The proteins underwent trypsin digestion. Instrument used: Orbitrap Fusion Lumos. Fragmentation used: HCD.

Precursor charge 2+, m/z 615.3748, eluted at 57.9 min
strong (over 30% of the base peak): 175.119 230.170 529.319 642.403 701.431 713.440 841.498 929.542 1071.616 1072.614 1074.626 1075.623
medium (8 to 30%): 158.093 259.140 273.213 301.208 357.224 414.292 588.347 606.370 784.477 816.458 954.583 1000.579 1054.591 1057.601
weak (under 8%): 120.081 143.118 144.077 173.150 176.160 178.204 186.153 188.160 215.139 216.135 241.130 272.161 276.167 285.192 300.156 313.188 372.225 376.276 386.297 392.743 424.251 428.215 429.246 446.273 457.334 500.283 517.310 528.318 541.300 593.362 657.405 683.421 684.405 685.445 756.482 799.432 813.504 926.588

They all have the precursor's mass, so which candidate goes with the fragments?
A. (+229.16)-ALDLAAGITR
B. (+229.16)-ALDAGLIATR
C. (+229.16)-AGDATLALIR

Candidate A.

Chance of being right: 0.99
Annotation:
m/z 701.431: y(7)
m/z 841.498: b(7)
m/z 529.319: b(3)
m/z 713.440: b(5)
m/z 230.170: intact tag
m/z 642.403: b(4)
m/z 175.119: y(1)
m/z 929.542: y(9)
m/z 784.477: b(6)
m/z 301.208: b(1)
m/z 816.458: y(8)
m/z 259.140: y(2)-NH3
m/z 273.213: a(1)
m/z 954.583: b(8)
m/z 588.347: y(6)
m/z 414.292: b(2)
m/z 606.370: prec-H2O²⁺
m/z 158.093: y(1)-NH3
m/z 517.310: y(5)
m/z 926.588: a(8)
m/z 446.273: y(4)
m/z 386.297: a(2)
m/z 685.445: a(5)
m/z 276.167: y(2)
m/z 799.432: y(8)-NH3
m/z 429.246: y(4)-NH3
m/z 500.283: y(5)-NH3
m/z 313.188: LAAG internal
m/z 300.156: DLA internal
m/z 756.482: a(6)
m/z 215.139: IT internal
m/z 813.504: a(7)
m/z 272.161: GIT internal
m/z 372.225: y(3)-NH3
m/z 684.405: y(7)-NH3
m/z 683.421: y(7)-H2O